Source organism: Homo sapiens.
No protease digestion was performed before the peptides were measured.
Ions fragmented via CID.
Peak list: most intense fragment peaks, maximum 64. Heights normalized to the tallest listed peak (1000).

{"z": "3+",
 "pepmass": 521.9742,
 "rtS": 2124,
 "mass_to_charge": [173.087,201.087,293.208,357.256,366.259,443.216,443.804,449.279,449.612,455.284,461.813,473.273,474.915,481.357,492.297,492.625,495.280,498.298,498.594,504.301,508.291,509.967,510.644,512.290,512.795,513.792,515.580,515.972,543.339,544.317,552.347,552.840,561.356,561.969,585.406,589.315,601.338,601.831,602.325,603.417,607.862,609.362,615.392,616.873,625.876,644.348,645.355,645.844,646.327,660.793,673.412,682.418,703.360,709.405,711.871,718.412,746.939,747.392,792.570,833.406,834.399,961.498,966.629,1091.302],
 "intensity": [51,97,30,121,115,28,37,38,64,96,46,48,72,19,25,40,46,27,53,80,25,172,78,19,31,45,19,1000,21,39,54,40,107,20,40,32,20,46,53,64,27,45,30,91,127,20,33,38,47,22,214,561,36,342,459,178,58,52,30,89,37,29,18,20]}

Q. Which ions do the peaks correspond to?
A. 603.417 y5 | 366.259 y6++ +K | 561.356 y9++ +KFD | 625.876 y10++ +E | 682.418 y11++ +I | 455.284 y11+++ | 746.939 y12++ +E | 498.298 y12+++ | 201.087 b2 +AE | 443.216 b4 +IE | 833.406 b7 +KFD | 961.498 b8 +K | 645.355 b11++ +SKL | 709.405 b12++ +K | 585.406 y5-H2O | 293.208 y5-H2O++ | 357.256 y6-H2O++ | 552.347 y9-H2O++ | 552.840 y9-NH3++ | 616.873 y10-H2O++ | 673.412 y11-H2O++ | 515.972 precursor-H2O+++

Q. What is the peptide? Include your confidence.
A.
  AEIEKFDKSKLKK (99%)